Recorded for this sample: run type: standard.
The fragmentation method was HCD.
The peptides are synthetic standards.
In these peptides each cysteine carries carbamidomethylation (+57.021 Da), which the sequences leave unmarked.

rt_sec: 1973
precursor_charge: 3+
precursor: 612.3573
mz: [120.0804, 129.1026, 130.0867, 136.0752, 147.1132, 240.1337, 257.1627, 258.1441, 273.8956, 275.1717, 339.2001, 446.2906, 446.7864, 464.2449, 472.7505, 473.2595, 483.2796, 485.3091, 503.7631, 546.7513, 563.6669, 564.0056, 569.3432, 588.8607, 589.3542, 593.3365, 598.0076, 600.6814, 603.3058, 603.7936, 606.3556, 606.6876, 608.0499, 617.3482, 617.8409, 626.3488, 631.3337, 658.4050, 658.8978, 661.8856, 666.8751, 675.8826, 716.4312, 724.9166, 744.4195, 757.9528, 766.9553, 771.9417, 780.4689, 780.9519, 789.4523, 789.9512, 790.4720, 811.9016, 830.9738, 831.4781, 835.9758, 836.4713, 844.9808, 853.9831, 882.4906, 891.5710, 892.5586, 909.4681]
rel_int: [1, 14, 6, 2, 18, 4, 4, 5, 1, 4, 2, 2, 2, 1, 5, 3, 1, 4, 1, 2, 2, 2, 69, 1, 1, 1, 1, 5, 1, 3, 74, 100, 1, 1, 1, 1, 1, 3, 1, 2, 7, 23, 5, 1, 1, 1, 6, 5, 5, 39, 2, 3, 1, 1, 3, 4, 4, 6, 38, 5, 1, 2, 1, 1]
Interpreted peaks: {"y(1)+ +K": 147.1132, "y(2)+ +Q": 275.1717, "y(4)+ +PL": 485.3091, "y(8)+": 891.5710, "y(8)++": 446.2906, "y(10)++ +ER": 588.8607, "y(14)+++": 569.3432, "b(7)++": 472.7505, "b(10)++ +PPL": 626.3488, "b(11)++ +V": 675.8826, "b(13)++ +PL": 780.9519, "b(14)++ +Q": 844.9808, "y(1)-H2O+": 129.1026, "y(1)-NH3+": 130.0867, "y(2)-H2O+": 257.1627, "y(2)-NH3+": 258.1441, "y(11)-NH3++": 658.4050, "b(10)-H2O++": 617.3482, "b(10)-NH3++": 617.8409, "b(11)-H2O++": 666.8751, "b(13)-H2O++": 771.9417, "b(14)-H2O++": 835.9758, "b(14)-NH3++": 836.4713, "p-H2O+++": 606.3556, "p-NH3+++": 606.6876, "imm. Y": 136.0752}
Match: EPYIRERPPLVPLQK
Conf.: 90%
Formula: C85H139N23O22
Theoretical neutral mass: 1834.0465 Da
Bonds covered: 7 of 14